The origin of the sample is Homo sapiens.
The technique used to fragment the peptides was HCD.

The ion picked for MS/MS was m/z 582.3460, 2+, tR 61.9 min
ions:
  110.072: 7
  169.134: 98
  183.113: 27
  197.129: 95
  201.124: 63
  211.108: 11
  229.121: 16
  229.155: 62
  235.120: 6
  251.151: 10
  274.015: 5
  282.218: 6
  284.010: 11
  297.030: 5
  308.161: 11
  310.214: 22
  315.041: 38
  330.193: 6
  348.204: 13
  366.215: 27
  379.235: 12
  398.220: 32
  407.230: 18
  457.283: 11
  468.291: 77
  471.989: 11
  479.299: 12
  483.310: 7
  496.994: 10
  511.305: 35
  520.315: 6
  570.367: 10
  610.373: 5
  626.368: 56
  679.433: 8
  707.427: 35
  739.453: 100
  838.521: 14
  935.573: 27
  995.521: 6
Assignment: EVPVIFIHPL
Certainty: 99%
Modifications: none
Calculated monoisotopic mass: 1162.6750 Da
Protein match: Ral GTPase-activating protein subunit beta (RALGAPB, Q86X10)
Precursor neutral mass: 1162.677 Da
Order not fixed by the main ion series: E1-V2, P9-L10
Peak identities: 110.07 Imm-H | 169.13 VP-CO internal | 197.13 VP internal | 201.12 a2 | 211.11 b2-H2O | 229.12 b2 | 229.16 y2 | 235.12 HP internal | 251.15 IH internal | 308.16 b3-H2O | 310.21 PVI internal | 348.20 y3-H2O | 366.22 y3 | 398.22 FIH internal | 407.23 b4-H2O | 457.28 PVIF internal | 468.29 y8²⁺ | 479.30 y4 | 511.31 IFIH internal | 520.32 b5-H2O | 570.37 PVIFI internal | 626.37 y5 | 707.43 PVIFIH internal | 739.45 y6 | 838.52 y7 | 935.57 y8